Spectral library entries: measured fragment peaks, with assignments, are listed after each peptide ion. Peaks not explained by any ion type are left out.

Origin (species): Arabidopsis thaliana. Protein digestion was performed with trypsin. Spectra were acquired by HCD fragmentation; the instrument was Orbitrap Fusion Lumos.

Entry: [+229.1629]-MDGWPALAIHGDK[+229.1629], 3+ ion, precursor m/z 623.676
110.071 34 immonium H
159.092 9 immonium W
230.170 55 whole tag
251.151 7 IH internal
343.196 81 y4++
376.277 80 y1
476.238 15 b2
530.315 9 y3-H2O
548.328 100 y3
685.385 85 y4
691.348 14 a4
719.340 68 b4
746.390 47 y12-NH3++
798.471 14 y5
869.507 12 y6
887.430 62 b6
1000.516 26 b7
1071.552 56 b8
1184.634 20 b9
Probability: 99%

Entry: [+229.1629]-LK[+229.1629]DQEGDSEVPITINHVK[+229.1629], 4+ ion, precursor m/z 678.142
110.071 13 immonium H
211.145 9 PI internal
230.171 29 whole tag
294.182 14 PIT-H2O internal
306.706 20 y3++
312.193 11 PIT internal
363.728 11 y4++
376.277 69 y1
408.275 20 b3++
475.346 43 y2
575.862 12 y8++
612.406 26 y3
622.851 28 b7++
666.366 9 b8++
673.889 15 precursor-NH3++++
674.137 35 precursor-NH3++++ isotope
674.390 21 precursor-NH3++++ 2nd isotope
726.448 27 y4
730.889 83 b9++
745.742 10 b16+++
771.421 10 b10-H2O++
780.422 100 b10++
885.492 8 b12++
927.008 15 b13-H2O++
936.022 9 b13++
940.577 8 y6
1559.833 13 b10
Probability: 99%

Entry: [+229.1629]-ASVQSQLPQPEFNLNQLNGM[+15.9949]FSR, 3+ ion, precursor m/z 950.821
175.119 8 y1
198.124 7 PQ-CO internal
199.107 8 PE-CO internal
216.098 6 QS internal
226.118 30 PQ internal
227.102 20 PE internal
230.170 21 whole tag
301.207 6 b1
374.172 9 PEF internal
388.240 14 b2
409.220 5 y3
459.313 6 a3
487.308 34 b3
488.215 9 PEFN internal
549.278 8 y5-CH4SO
587.372 4 a4
601.300 7 PEFNL internal
613.277 5 y5
615.367 38 b4
663.322 13 y6-CH4SO
684.388 9 b5-H2O
702.399 23 b5
727.320 9 y6
776.406 13 y7-CH4SO
802.463 24 a6
812.448 19 b6-H2O
830.458 100 b6
840.405 8 y7
904.464 10 y8-CH4SO
915.547 15 a7
929.490 15 precursor-CH4SO+++
943.542 64 b7
968.461 7 y8
1018.507 21 y9-CH4SO
1082.505 9 y9
1131.591 10 y10-CH4SO
1168.654 14 b9
1245.634 14 y11-CH4SO
1309.631 5 y11
1392.705 12 y12-CH4SO
1618.798 27 y14-CH4SO
1682.809 8 y14
1843.913 4 y16-CH4SO
1844.910 6 y16-CH4SO isotope
Probability: 99%

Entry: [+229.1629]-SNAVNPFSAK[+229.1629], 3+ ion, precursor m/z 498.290
120.081 5 immonium F
214.119 3 VN internal
217.134 25 PF-CO internal
230.171 21 whole tag
245.129 8 PF internal
314.151 4 PFS-H2O internal
317.203 3 b1
332.161 3 PFS internal
376.277 41 y1
380.732 5 y5-H2O++
389.738 8 y5++
431.246 18 b2
447.314 32 y2
474.288 18 a3
502.283 84 b3
516.334 3 y3-H2O
534.346 100 y3
573.357 10 a4
601.352 52 b4
663.404 5 y4-H2O
681.414 26 y4
687.400 7 a5
715.395 83 b5
760.456 3 y5-H2O
778.467 23 y5
892.510 3 y6
Probability: 99%